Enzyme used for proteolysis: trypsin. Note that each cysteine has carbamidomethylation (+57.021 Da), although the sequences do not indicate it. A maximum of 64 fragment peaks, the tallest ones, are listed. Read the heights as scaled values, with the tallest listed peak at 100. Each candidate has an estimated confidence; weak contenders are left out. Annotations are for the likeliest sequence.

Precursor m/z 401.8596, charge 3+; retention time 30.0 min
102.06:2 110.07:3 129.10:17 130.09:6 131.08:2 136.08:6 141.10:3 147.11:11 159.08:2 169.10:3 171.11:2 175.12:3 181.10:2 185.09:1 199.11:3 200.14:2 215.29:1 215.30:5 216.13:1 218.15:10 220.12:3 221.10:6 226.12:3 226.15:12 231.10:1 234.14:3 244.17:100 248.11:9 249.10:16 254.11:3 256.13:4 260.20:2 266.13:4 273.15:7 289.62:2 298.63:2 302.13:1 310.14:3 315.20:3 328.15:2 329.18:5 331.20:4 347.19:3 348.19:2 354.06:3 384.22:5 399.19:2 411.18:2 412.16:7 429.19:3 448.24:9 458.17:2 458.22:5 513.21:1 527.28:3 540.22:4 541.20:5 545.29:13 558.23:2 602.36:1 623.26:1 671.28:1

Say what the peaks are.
[(147.11, "y1 +K"), (218.15, "y2 +A"), (347.19, "y3 +E"), (448.24, "y4 +T"), (545.29, "y5 +P"), (273.15, "y5 2+"), (266.13, "b2 +QH"), (429.19, "b3 +Y"), (558.23, "b4 +E"), (129.10, "y1-H2O"), (130.09, "y1-NH3"), (200.14, "y2-H2O"), (329.18, "y3-H2O"), (527.28, "y5-H2O"), (248.11, "b2-H2O"), (249.10, "b2-NH3"), (411.18, "b3-H2O"), (412.16, "b3-NH3"), (540.22, "b4-H2O"), (541.20, "b4-NH3"), (302.13, "int TEA"), (310.14, "int ETP-H2O"), (328.15, "int ETP"), (399.19, "int PTEA"), (102.06, "imm E"), (110.07, "imm H"), (136.08, "imm Y")]

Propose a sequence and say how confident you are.
QHYETPTEAK 99%

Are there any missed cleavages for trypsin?
No site was missed.

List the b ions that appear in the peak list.
b2, b3 and b4.

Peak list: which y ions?
y1, y2, y3, y4 and y5.